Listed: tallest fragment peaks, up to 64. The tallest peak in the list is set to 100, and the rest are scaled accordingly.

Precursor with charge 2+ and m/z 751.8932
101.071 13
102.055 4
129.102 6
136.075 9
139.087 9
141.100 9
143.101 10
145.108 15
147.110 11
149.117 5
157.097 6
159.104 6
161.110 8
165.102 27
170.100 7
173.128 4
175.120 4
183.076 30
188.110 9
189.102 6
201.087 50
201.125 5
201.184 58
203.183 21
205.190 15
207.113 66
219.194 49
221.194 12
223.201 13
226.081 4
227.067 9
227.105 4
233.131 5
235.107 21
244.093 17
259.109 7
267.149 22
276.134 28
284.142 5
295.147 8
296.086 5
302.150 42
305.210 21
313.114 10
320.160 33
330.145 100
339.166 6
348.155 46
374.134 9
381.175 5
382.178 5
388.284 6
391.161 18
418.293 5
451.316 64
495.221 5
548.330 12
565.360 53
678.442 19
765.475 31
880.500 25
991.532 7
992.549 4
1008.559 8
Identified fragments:
330.145: b3-H2O
207.113: int. SF-CO
451.316: y1
565.360: y2
201.087: b2
348.155: b3
320.160: a3
765.475: y4
183.076: b2-H2O
276.134: int. FQ
880.500: y5
305.210: cleaved tag
235.107: int. SF
678.442: y3
391.161: int. FQD
244.093: int. QD
101.071: imm. Q
548.330: y2-NH3
1008.559: y6
991.532: y6-NH3
382.178: int. SFF
495.221: b4
Plausible peptides:
#1 [Acetyl]-ASFFQDSLNK[iTRAQ8plex] (prob. 0.99)
Modified residues: acetylation on the N-terminus and an iTRAQ 8-plex tag on K10
Monoisotopic mass: 1501.7720 Da
Intensity explained: 58%
Protein match: Uncharacterized protein (PTTT1_LOCUS3619, A0A8J9WZR3)
Order not shown by the fragments: A1-S2

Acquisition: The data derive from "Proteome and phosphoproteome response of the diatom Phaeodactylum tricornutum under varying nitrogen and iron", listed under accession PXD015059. Taxonomy: Phaeodactylum tricornutum. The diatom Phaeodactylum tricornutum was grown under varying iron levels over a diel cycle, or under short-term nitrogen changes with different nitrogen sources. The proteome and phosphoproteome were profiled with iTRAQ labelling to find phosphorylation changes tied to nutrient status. Recorded for this sample: material: cells. The protein sample was treated with trypsin for digestion. Note that the instrument was LTQ Orbitrap Velos.